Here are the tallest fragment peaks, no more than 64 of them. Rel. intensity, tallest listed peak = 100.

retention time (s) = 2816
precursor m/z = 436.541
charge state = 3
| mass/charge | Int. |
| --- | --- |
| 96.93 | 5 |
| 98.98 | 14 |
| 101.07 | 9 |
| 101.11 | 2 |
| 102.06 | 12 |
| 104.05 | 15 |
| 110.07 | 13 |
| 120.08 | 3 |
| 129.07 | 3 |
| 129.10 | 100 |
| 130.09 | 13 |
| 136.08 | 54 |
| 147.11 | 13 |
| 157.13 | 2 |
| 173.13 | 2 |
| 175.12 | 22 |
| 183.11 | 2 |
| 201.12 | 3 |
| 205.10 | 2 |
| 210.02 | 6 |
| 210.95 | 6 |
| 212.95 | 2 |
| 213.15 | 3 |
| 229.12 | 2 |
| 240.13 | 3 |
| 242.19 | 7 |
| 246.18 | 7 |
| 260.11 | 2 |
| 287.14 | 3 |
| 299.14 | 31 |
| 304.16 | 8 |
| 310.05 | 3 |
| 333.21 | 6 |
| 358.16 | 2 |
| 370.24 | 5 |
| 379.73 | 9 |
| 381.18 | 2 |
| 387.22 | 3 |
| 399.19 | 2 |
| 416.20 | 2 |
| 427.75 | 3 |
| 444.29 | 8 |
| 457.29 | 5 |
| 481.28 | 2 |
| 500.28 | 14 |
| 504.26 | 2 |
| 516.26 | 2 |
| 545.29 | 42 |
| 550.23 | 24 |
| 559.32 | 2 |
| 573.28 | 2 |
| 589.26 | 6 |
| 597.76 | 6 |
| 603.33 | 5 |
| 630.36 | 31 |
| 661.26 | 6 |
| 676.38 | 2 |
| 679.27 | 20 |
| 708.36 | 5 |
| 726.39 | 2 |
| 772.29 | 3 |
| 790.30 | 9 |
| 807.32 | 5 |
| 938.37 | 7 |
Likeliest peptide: LKQMQEDMER
Est. probability: 99%
Alternative assignments: none close
Formula: C52H90N16O19S2
Theoretical neutral mass: 1306.6010 Da
Share of listed intensity explained: 27%
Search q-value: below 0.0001
Neutral mass: 1306.601 Da
Peak labels: imm Q at 101.07; imm K at 101.11; imm E at 102.06; imm M at 104.05; y1 at 175.12; b2 at 242.19; y2-NH3 at 287.14; y2 at 304.16; b3 at 370.24; int(KQMQ) at 516.26; y4 at 550.23; y9-NH3 2+ at 589.26; y9 2+ at 597.76; y5-H2O at 661.26; y5 at 679.27; y6-NH3 at 790.30; y6 at 807.32; y7 at 938.37

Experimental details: The biological source of the sample is Drosophila melanogaster. Co-immunoprecipitation mass spectrometry was used to find endogenous interactors of the Drosophila adiponectin receptor (AdipoR). Myc-tagged AdipoR was pulled down with anti-Myc beads from larvae that express it ubiquitously. Wild-type larvae and larvae expressing an unrelated Myc-tagged seven-pass membrane protein (Smo-myc) served as negative controls, and co-expression with human adiponectin served as a positive control, each in triplicate. Anti-Myc µMACS immunoprecipitation from whole larval lysate, SDS elution, trypsin digestion, nanoLC-MS/MS on EASY-nLC 1000 with Q Exactive Plus; Mascot/Proline identification, spectral-count quantification with an edgeR negative-binomial test. Experimental condition: material: whole larvae lysate; extract: anti-Myc immunoprecipitation. Protease for the digest: trypsin.